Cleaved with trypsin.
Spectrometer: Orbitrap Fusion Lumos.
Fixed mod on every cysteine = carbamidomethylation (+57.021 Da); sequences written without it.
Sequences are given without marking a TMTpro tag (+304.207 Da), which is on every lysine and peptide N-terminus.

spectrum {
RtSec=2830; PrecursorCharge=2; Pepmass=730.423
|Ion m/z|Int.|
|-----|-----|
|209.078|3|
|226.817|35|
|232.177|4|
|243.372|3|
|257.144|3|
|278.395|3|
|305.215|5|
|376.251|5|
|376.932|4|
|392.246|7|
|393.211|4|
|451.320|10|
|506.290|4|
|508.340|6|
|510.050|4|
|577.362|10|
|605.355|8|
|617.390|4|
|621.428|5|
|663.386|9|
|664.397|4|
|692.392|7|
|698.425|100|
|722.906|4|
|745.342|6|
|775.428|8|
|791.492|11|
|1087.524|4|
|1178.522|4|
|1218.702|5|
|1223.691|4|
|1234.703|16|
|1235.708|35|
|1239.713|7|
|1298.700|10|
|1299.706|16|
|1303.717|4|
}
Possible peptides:
* SNVSM[Oxidation]LGK (prob. 90%)
PTMs: oxidation on M5
Calculated monoisotopic mass: 1458.8361 Da
Matched intensity: 49%
Stretches of unproven order: none
Identified fragments: {"whole tag": 305.215, "b1": 392.246, "y1": 451.320, "b2": 506.290, "y2": 508.340, "a3": 577.362, "b3": 605.355, "y3": 621.428, "a4": 664.397, "b4": 692.392, "parent-CH4SO²⁺": 698.425, "b5-CH4SO": 775.428, "y5-CH4SO": 791.492}